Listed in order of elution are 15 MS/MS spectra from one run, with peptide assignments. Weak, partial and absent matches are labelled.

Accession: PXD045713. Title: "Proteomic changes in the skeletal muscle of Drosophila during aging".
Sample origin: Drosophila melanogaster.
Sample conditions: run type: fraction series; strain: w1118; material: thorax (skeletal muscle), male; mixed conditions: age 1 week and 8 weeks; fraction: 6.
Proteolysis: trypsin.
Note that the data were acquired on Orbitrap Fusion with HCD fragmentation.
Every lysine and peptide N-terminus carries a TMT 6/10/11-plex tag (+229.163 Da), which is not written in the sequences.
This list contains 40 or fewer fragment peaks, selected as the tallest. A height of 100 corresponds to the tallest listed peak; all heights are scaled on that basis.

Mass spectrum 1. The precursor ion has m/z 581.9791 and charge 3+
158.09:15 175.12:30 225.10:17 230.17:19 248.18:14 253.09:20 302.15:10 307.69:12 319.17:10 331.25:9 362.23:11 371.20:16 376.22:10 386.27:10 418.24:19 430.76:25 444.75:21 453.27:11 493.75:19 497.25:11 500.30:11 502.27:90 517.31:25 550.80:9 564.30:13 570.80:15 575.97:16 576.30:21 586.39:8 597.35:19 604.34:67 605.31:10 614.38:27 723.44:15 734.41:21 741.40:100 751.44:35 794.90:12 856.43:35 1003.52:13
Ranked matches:
1. RVEHHDHSVVSGR, probability 99%
Peak annotations: y1 at 175.12; y3 at 319.17; y4 at 418.24; y5 at 517.31; y6 at 604.34; y7 at 741.40; y7++ at 371.20; y8 at 856.43; y9++ at 497.25; b1 at 386.27; b3 at 614.38; b3++ at 307.69; b4 at 751.44; b4++ at 376.22; b5++ at 444.75; b6 at 1003.52; b6++ at 502.27; b7++ at 570.80; y1-NH3 at 158.09; y3-NH3 at 302.15; b3-NH3 at 597.35; b4-NH3 at 734.41; b6-NH3++ at 493.75; b8-H2O++ at 605.31; a3 at 586.39; a4 at 723.44; p-H2O+++ at 575.97; p-NH3+++ at 576.30; int(HS) at 225.10; int(HD) at 253.09; intact tag at 230.17

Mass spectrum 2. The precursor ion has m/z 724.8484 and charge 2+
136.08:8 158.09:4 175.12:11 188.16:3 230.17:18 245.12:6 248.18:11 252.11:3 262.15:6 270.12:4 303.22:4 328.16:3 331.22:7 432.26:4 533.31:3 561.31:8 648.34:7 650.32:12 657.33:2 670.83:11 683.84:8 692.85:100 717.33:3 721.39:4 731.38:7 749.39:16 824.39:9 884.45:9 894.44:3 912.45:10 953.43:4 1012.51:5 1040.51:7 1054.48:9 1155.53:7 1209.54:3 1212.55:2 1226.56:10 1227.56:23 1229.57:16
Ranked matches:
1. TTESTYQM[Oxidation]SR, probability 99%
Peak annotations: y1 at 175.12; y2 at 262.15; b1 at 331.22; b2 at 432.26; b3 at 561.31; b4 at 648.34; b5 at 749.39; b6 at 912.45; b7 at 1040.51; y1-NH3 at 158.09; y2-NH3 at 245.12; y7-CH4SO at 824.39; y8-CH4SO at 953.43; y9-CH4SO at 1054.48; b5-H2O at 731.38; b6-H2O at 894.44; a1 at 303.22; a3 at 533.31; a5 at 721.39; a6 at 884.45; a7 at 1012.51; p-CH4SO++ at 692.85; imm(Y) at 136.08; intact tag at 230.17

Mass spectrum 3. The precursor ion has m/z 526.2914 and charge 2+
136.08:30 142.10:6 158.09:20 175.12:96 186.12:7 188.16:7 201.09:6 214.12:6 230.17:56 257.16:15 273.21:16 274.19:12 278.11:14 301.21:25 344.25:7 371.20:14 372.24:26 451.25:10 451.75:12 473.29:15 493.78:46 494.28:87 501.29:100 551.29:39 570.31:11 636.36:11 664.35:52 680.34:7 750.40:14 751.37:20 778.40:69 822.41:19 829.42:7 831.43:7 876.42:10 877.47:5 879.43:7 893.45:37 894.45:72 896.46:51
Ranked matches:
1. AAEYNVR, probability 99%
Peak annotations: y1 at 175.12; y2 at 274.19; y4 at 551.29; y5 at 680.34; y6 at 751.37; b1 at 301.21; b2 at 372.24; b3 at 501.29; b4 at 664.35; b5 at 778.40; b6 at 877.47; y1-NH3 at 158.09; y2-NH3 at 257.16; y3-NH3 at 371.20; a1 at 273.21; a2 at 344.25; a3 at 473.29; a4 at 636.36; a5 at 750.40; int(NV-CO) at 186.12; int(AE) at 201.09; int(NV) at 214.12; int(YN) at 278.11; imm(Y) at 136.08; intact tag at 230.17

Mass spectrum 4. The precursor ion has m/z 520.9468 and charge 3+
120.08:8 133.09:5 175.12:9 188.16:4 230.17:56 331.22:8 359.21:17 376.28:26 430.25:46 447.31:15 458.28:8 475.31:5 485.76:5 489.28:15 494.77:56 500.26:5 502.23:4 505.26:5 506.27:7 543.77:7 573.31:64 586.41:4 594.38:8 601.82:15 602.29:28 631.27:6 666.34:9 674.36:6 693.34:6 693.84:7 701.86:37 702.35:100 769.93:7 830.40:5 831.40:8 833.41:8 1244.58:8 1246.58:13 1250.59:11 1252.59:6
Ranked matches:
1. EVDEIVAAPFEL, probability 85%
Peak annotations: y4 at 505.26; b1 at 359.21; b2 at 458.28; b3 at 573.31; b4 at 702.35; a1 at 331.22; a4 at 674.36; imm(F) at 120.08; intact tag at 230.17

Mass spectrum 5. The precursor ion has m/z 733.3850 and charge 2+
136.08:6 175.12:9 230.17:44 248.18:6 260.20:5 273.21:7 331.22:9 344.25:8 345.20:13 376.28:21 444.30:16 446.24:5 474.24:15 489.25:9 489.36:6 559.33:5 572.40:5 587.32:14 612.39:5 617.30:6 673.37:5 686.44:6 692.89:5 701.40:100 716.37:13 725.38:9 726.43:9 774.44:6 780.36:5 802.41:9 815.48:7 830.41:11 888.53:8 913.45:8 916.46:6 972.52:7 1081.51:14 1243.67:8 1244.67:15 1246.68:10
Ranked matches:
1. EEEYFYK, probability 90%
Peak annotations: y1 at 376.28; b3 at 617.30; b4 at 780.36; a1 at 331.22; imm(Y) at 136.08; intact tag at 230.17

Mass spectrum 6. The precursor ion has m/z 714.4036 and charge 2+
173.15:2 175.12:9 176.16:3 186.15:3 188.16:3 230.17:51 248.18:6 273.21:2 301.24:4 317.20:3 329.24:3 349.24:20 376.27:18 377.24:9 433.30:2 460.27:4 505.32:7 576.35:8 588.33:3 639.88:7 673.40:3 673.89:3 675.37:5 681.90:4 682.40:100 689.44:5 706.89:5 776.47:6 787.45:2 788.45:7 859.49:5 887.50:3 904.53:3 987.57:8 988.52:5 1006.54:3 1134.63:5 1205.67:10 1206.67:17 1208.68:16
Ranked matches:
1. FM[Oxidation]QSLAEK, probability 99%
Peak annotations: y1 at 376.27; y2 at 505.32; y3 at 576.35; y4 at 689.44; y5 at 776.47; y6 at 904.53; b1 at 377.24; y6-NH3 at 887.50; y7-CH4SO at 987.57; b2-CH4SO at 460.27; b3-CH4SO at 588.33; b4-CH4SO at 675.37; b5-CH4SO at 788.45; b6-CH4SO at 859.49; b7-CH4SO at 988.52; a1 at 349.24; p-CH4SO++ at 682.40; intact tag at 230.17

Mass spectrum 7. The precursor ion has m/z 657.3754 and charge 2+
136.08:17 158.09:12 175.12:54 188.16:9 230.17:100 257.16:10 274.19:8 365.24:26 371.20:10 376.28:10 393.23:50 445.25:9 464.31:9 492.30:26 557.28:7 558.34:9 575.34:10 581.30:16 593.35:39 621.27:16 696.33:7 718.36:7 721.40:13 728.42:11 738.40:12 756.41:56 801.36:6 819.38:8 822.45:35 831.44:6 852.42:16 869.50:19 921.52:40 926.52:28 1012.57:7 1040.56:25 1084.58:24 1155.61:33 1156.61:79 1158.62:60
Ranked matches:
1. YVTYLGNVR, probability 99%
Peak annotations: y1 at 175.12; y2 at 274.19; y4 at 445.25; y5 at 558.34; y6 at 721.40; y7 at 822.45; y8 at 921.52; b1 at 393.23; b2 at 492.30; b3 at 593.35; b4 at 756.41; b5 at 869.50; b6 at 926.52; b7 at 1040.56; y1-NH3 at 158.09; y2-NH3 at 257.16; y3-NH3 at 371.20; b3-H2O at 575.34; b4-H2O at 738.40; a1 at 365.24; a2 at 464.31; a4 at 728.42; a7 at 1012.57; imm(Y) at 136.08; intact tag at 230.17

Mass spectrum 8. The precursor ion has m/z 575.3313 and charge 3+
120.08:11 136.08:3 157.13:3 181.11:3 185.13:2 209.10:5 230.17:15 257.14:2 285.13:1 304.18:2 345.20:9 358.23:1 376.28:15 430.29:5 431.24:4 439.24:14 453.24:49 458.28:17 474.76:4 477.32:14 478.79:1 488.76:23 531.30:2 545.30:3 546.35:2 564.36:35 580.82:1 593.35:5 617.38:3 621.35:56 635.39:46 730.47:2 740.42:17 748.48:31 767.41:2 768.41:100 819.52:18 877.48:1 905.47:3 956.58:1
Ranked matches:
1. DIYFHALASTK, probability 99%
Peak annotations: y1 at 376.28; y2 at 477.32; y3 at 564.36; y4 at 635.39; y5 at 748.48; y6 at 819.52; y7 at 956.58; y7++ at 478.79; b1 at 345.20; b2 at 458.28; b3 at 621.35; b4 at 768.41; b5 at 905.47; b5++ at 453.24; b6++ at 488.76; b7++ at 545.30; b8++ at 580.82; y3-H2O at 546.35; y4-H2O at 617.38; y5-H2O at 730.47; a2 at 430.29; a3 at 593.35; a4 at 740.42; a5 at 877.48; int(AL-CO) at 157.13; int(HA-CO) at 181.11; int(AL) at 185.13; int(HA) at 209.10; int(FH-CO) at 257.14; int(FH) at 285.13; imm(F) at 120.08; imm(Y) at 136.08; intact tag at 230.17

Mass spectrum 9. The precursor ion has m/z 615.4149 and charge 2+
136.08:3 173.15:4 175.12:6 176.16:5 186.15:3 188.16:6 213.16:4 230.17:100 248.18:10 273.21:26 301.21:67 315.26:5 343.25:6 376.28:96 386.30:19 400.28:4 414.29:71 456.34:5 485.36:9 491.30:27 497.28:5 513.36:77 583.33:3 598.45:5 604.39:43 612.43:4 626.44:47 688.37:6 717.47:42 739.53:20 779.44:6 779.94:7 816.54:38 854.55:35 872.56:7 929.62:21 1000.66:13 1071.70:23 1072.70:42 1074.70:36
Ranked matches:
1. AIVILDK, probability 99%
Peak annotations: y1 at 376.28; y2 at 491.30; y3 at 604.39; y4 at 717.47; y5 at 816.54; y6 at 929.62; b1 at 301.21; b2 at 414.29; b3 at 513.36; b4 at 626.44; b5 at 739.53; b6 at 854.55; a1 at 273.21; a2 at 386.30; a3 at 485.36; a4 at 598.45; int(IV) at 213.16; intact tag at 230.17

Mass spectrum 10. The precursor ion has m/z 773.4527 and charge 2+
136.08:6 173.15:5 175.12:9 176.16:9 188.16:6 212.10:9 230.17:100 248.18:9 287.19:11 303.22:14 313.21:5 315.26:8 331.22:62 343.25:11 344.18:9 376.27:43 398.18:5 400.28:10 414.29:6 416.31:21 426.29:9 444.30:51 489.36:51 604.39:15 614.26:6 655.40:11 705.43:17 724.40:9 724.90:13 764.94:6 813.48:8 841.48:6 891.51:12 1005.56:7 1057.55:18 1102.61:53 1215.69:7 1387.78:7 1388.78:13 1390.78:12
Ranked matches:
1. TLPNWTDLK, probability 99%
Peak annotations: y1 at 376.27; y2 at 489.36; y3 at 604.39; y4 at 705.43; y5 at 891.51; y6 at 1005.56; y7 at 1102.61; y8 at 1215.69; b1 at 331.22; b2 at 444.30; b4 at 655.40; b5 at 841.48; b7 at 1057.55; b2-H2O at 426.29; a1 at 303.22; a2 at 416.31; a5 at 813.48; p-NH3++ at 764.94; int(PN) at 212.10; int(PNW) at 398.18; int(PNWTD) at 614.26; intact tag at 230.17

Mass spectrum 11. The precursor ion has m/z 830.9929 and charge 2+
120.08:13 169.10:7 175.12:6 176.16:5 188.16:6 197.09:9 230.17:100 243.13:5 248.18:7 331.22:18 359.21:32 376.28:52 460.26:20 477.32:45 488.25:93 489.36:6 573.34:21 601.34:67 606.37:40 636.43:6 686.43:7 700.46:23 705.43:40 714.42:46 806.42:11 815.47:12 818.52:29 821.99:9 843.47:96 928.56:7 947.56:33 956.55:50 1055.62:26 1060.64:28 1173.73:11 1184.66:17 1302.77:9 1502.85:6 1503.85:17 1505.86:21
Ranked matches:
1. EEIIEIVETK, probability 99%
Peak annotations: y1 at 376.28; y2 at 477.32; y3 at 606.37; y4 at 705.43; y5 at 818.52; y6 at 947.56; y7 at 1060.64; y8 at 1173.73; y9 at 1302.77; b1 at 359.21; b2 at 488.25; b3 at 601.34; b4 at 714.42; b5 at 843.47; b6 at 956.55; b7 at 1055.62; b8 at 1184.66; a1 at 331.22; a2 at 460.26; a3 at 573.34; a4 at 686.43; a5 at 815.47; a6 at 928.56; p-H2O++ at 821.99; int(EI) at 243.13; intact tag at 230.17

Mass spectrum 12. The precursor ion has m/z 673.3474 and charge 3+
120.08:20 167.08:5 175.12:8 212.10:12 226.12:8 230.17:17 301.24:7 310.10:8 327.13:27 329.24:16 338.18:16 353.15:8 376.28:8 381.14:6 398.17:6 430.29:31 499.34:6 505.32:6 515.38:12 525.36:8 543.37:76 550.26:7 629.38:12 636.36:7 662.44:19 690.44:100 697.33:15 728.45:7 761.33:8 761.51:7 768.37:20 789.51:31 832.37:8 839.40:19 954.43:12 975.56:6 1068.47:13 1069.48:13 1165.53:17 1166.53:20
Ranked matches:
1. VTLFVPNDAAFM[Oxidation]EYR, probability 99%
Peak annotations: y1 at 175.12; y2 at 338.18; y5 at 761.33; y6 at 832.37; b1 at 329.24; b2 at 430.29; b3 at 543.37; b4 at 690.44; b5 at 789.51; y4-CH4SO at 550.26; y5-CH4SO at 697.33; y6-CH4SO at 768.37; y7-CH4SO at 839.40; y8-CH4SO at 954.43; y9-CH4SO at 1068.47; y10-CH4SO at 1165.53; b3-H2O at 525.36; a1 at 301.24; a3 at 515.38; a4 at 662.44; a5 at 761.51; int(PN) at 212.10; int(PND) at 327.13; int(PNDA) at 398.17; imm(F) at 120.08; intact tag at 230.17; y9-CH4SO iso1 at 1069.48; y10-CH4SO iso1 at 1166.53

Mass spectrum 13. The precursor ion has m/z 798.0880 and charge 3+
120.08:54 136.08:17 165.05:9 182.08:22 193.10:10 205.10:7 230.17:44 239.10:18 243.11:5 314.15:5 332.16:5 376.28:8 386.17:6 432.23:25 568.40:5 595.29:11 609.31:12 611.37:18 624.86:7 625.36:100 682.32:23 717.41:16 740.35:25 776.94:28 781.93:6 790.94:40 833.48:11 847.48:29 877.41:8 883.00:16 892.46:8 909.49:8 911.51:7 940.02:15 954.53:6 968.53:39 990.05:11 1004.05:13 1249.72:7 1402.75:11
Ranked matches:
1. YSEMHIPGSPFQFTVGPLR, probability 60%
Peak annotations: y13 at 1402.75; y16++ at 892.46; b3 at 609.31; b4 at 740.35; b5 at 877.41; y6-NH3 at 625.36; int(SPF-H2O) at 314.15; int(SPF) at 332.16; imm(F) at 120.08; imm(Y) at 136.08; intact tag at 230.17

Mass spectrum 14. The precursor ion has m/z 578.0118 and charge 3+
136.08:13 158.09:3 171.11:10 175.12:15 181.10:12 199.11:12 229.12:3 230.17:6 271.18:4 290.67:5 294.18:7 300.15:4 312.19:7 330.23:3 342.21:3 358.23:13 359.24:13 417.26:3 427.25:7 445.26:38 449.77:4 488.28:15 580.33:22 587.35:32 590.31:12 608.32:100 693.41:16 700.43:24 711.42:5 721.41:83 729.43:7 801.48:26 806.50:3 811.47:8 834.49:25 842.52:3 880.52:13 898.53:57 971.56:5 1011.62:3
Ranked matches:
1. QSYILPTIVEALR, probability 99%
Peak annotations: y1 at 175.12; y3 at 359.24; y4 at 488.28; y5 at 587.35; y5++ at 294.18; y6 at 700.43; y7 at 801.48; y8 at 898.53; y8++ at 449.77; y9 at 1011.62; b1 at 358.23; b2 at 445.26; b3 at 608.32; b4 at 721.41; b5 at 834.49; y1-NH3 at 158.09; y2-NH3 at 271.18; y3-NH3 at 342.21; y8-H2O at 880.52; b2-H2O at 427.25; b3-H2O at 590.31; a1 at 330.23; a2 at 417.26; a3 at 580.33; a4 at 693.41; a5 at 806.50; int(PT-CO) at 171.11; int(PT-H2O) at 181.10; int(PT) at 199.11; int(VE) at 229.12; int(VEA) at 300.15; int(LPT) at 312.19; imm(Y) at 136.08; intact tag at 230.17

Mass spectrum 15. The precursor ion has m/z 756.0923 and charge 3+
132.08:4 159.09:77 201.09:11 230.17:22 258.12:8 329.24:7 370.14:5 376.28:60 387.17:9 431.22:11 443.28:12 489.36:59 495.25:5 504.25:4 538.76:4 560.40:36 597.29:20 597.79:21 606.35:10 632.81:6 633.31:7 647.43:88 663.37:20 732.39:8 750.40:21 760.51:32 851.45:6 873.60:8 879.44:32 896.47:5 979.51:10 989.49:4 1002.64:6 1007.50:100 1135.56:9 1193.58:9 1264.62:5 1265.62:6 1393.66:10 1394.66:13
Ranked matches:
1. VNYGSEQWAELISALK, probability 90%
Peak annotations: y1 at 376.28; y2 at 489.36; y3 at 560.40; y4 at 647.43; y5 at 760.51; y6 at 873.60; y7 at 1002.64; b1 at 329.24; b2 at 443.28; b3 at 606.35; b4 at 663.37; b5 at 750.40; b6 at 879.44; b7 at 1007.50; b8 at 1193.58; b9 at 1264.62; b10 at 1393.66; b5-H2O at 732.39; b7-H2O at 989.49; a6 at 851.45; a7 at 979.51; int(AE) at 201.09; int(WA) at 258.12; int(WAE) at 387.17; imm(W) at 159.09; intact tag at 230.17; b9 iso1 at 1265.62; b10 iso1 at 1394.66